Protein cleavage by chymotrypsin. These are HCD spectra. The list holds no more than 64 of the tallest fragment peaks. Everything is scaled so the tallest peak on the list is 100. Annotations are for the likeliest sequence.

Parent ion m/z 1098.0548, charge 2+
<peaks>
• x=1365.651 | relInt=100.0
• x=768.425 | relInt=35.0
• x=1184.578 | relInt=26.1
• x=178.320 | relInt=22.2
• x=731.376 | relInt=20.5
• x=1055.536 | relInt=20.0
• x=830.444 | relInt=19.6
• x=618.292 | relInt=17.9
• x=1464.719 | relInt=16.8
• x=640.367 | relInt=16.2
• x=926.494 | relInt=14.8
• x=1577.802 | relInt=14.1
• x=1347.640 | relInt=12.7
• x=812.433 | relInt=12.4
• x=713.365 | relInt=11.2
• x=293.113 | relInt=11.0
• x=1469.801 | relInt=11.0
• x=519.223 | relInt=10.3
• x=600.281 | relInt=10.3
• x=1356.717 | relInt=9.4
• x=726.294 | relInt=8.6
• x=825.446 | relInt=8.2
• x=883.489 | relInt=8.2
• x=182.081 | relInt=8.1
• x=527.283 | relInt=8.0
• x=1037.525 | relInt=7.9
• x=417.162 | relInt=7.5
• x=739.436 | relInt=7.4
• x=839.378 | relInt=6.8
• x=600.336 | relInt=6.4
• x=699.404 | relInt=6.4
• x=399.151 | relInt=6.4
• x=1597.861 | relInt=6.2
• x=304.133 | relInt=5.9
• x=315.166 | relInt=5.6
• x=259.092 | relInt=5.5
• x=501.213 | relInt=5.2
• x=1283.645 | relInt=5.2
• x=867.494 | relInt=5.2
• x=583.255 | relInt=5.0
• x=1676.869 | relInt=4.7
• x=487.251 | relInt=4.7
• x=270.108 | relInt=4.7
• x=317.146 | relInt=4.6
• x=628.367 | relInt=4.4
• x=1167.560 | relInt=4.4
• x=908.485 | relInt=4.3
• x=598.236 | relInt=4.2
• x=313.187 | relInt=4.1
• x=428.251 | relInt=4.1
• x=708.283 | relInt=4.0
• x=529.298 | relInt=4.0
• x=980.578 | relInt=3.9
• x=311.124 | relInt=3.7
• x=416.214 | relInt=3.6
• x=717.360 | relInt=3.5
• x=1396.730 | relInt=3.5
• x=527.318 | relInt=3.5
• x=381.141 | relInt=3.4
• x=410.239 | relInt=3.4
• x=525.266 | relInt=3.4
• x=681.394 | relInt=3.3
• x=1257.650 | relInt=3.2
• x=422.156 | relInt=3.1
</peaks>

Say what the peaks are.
{"182.081": "y1 +Y", "311.124": "y2 +E", "598.236": "y5 +GTE", "726.294": "y6 +Q", "839.378": "y7 +L", "1365.651": "y12", "1464.719": "y13 +V", "1577.802": "y14 +L", "1676.869": "y15 +V", "304.133": "b3 +MAT", "519.223": "b5 +SQ", "618.292": "b6 +V", "731.376": "b7 +L", "830.444": "b8 +V", "1257.650": "b12", "1356.717": "b13 +V", "1469.801": "b14 +L", "1597.861": "b15 +Q", "293.113": "y2-18", "422.156": "y3-18", "708.283": "y6-18", "1347.640": "y12-18", "501.213": "b5-18", "600.281": "b6-18", "713.365": "b7-18", "812.433": "b8-18", "259.092": "internal EE", "313.187": "internal PSK", "315.166": "internal SQV", "317.146": "internal TSQ", "416.214": "internal TSQV", "417.162": "internal GTEE", "428.251": "internal SQVL", "527.283": "internal PSKDV", "640.367": "internal PSKDVL"}

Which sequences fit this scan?
  MATSQVLVPSKDVLQGTEEY | 0.99